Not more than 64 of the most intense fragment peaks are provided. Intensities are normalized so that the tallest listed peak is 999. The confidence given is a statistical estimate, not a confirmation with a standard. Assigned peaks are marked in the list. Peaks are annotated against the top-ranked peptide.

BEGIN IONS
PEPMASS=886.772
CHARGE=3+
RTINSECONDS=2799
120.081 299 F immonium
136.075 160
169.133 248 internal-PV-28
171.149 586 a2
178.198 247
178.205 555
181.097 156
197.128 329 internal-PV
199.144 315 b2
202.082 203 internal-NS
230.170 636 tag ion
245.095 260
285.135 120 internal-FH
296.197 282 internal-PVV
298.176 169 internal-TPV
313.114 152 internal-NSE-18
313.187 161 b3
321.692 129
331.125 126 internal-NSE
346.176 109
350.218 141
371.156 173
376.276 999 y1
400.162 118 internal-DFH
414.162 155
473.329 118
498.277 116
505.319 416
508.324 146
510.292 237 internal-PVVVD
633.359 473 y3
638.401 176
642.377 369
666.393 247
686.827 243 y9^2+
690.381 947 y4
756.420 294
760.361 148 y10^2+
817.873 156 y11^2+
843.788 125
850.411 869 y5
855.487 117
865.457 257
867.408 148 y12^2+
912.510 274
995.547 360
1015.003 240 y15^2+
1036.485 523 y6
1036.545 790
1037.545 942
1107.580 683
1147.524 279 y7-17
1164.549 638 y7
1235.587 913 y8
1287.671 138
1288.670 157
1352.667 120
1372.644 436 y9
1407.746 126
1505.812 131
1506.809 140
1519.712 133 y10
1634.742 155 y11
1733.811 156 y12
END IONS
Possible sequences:
* VVNSETPVVVDFHAQWC(cam)GPC(cam)K(tmt), very strong, 99%
Mods: carbamidomethylation on C17, carbamidomethylation on C20 and a TMT 6/10/11-plex tag on K21
Molecular formula: C115[13C]4H181N30[15N]O34S2
Calculated monoisotopic mass: 2657.2933 Da
Matched intensity: 58%
Protein: Thioredoxin, mitochondrial (Txn2, P97493)
Measured neutral mass: 2657.294 Da

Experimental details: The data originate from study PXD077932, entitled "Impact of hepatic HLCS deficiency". The biological source of the sample is Mus musculus. Sample details: run type: fraction series; material: liver; genotype: Hlcs floxed; time: 24 h fasted; tmt mix: eGFP-injected control and iCre-injected Hlcs liver knockout; fraction: 1. Digest: trypsin. MS/MS on Orbitrap Fusion Lumos, fragmentation by HCD.